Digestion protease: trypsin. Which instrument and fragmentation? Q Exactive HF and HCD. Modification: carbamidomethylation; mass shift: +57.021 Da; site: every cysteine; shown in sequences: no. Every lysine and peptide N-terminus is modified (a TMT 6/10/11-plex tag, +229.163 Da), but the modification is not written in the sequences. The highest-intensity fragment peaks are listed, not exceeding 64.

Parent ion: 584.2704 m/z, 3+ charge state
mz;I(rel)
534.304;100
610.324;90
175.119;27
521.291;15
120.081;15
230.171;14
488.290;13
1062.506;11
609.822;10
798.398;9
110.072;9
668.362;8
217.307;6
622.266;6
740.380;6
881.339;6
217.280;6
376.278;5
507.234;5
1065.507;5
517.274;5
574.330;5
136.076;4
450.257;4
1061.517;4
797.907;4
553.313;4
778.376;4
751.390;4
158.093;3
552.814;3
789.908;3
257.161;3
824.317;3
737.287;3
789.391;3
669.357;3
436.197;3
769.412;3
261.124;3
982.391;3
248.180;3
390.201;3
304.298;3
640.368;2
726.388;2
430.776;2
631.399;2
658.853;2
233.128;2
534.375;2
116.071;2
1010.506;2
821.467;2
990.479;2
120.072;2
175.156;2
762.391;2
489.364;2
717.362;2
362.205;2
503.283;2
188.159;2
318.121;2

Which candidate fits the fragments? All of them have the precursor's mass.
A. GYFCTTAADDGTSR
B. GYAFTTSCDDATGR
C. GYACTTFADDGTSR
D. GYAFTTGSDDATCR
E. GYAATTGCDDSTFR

Final answer: D, GYAFTTGSDDATCR. Counting the matched b and y ions gives 2 for A, 7 for B, 3 for C, 12 for D and 3 for E.

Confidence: secure
Fragment matches: y1 175.12 | y3 436.20 | y4 507.23 | y5 622.27 | y6 737.29 | y7 824.32 | y8 881.34 | y9 982.39 | b2 450.26 | b3 521.29 | b4 668.36 | b5 769.41 | y1-NH3 158.09 | y2-NH3 318.12 | b3-H2O 503.28 | b5-H2O 751.39 | a4 640.37 | immonium F 120.08 | immonium Y 136.08 | tag ion 230.17